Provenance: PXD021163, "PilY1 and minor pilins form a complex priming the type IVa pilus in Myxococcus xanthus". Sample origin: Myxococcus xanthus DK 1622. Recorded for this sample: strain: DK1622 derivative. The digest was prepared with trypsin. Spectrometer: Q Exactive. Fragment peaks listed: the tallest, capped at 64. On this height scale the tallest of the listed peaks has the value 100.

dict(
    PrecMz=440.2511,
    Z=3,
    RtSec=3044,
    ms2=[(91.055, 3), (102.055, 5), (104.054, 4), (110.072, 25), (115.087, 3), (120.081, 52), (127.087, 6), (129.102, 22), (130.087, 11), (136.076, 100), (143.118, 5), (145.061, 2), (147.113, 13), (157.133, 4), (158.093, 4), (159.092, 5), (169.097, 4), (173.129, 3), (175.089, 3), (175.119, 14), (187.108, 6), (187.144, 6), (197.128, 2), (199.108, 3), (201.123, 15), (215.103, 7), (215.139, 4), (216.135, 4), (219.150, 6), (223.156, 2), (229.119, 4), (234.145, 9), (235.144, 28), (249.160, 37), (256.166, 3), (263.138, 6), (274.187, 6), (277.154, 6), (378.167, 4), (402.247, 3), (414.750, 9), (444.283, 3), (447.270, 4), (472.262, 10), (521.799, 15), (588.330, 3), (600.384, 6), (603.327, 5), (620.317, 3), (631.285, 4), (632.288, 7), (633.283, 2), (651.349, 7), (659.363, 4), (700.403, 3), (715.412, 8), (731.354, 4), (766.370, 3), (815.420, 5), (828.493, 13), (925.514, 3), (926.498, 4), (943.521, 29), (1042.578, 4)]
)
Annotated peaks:
  147.113 y1
  234.145 y2
  444.283 y4
  600.384 y5
  715.412 y6
  828.493 y7
  414.750 y7(2+)
  943.521 y8
  472.262 y8(2+)
  1042.578 y9
  521.799 y9(2+)
  603.327 y10(2+)
  277.154 b2
  129.102 y1-H2O
  130.087 y1-NH3
  216.135 y2-H2O
  925.514 y8-H2O
  926.498 y8-NH3
  249.160 a2
  173.129 int(LS-CO)
  187.108 int(VD-CO)
  201.123 int(LS)
  215.103 int(VD)
  229.119 int(DL)
  235.144 int(YV-CO)
  263.138 int(YV)
  378.167 int(YVD)
  136.076 imm(Y)
Possible identities:
1) LYVDLDRPLSK - 99%
PTMs: none | Formula: C60H99N15O18 | Precursor mass error: +1.7 ppm | Matched intensity: 63% | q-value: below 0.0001 | Organism: Myxococcus xanthus